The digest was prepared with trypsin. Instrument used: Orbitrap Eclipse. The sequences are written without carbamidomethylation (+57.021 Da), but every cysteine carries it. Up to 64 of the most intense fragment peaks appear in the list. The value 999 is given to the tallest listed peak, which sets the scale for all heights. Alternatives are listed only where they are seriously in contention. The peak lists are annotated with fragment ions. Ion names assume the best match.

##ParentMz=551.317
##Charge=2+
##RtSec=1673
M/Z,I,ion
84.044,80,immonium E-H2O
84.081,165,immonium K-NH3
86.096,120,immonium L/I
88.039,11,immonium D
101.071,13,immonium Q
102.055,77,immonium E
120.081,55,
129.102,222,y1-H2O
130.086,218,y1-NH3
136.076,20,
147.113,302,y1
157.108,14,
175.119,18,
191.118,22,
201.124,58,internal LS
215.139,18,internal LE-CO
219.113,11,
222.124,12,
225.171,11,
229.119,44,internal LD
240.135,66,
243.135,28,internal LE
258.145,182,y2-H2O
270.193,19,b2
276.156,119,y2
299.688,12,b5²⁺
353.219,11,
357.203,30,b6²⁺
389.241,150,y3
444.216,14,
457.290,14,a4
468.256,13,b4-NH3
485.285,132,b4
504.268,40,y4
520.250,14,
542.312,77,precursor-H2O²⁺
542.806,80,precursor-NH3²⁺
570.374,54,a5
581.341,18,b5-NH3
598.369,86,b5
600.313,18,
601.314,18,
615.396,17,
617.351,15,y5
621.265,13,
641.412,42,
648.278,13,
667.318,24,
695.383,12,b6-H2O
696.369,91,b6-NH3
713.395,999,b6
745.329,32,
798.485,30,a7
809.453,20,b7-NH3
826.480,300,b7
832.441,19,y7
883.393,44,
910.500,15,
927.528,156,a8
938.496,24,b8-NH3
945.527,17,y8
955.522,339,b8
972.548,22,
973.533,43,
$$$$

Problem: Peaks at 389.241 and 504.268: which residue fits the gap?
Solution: The spacing of 115.027 matches aspartate (D), whose residue mass is 115.027.

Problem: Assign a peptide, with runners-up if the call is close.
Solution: RLSQLDLEK
P(correct): 99%

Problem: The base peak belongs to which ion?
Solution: The ion at m/z 713.395 is b6, corresponding to the first 6 residues (RLSQLD), charge 1+.

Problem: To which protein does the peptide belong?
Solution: AAA+ ATPase domain-containing protein (KIW84_052307, A0A9D4WPY2, Pisum sativum), residues 345 to 353.

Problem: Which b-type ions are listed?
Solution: b2, b4, b5, b6, b7 and b8.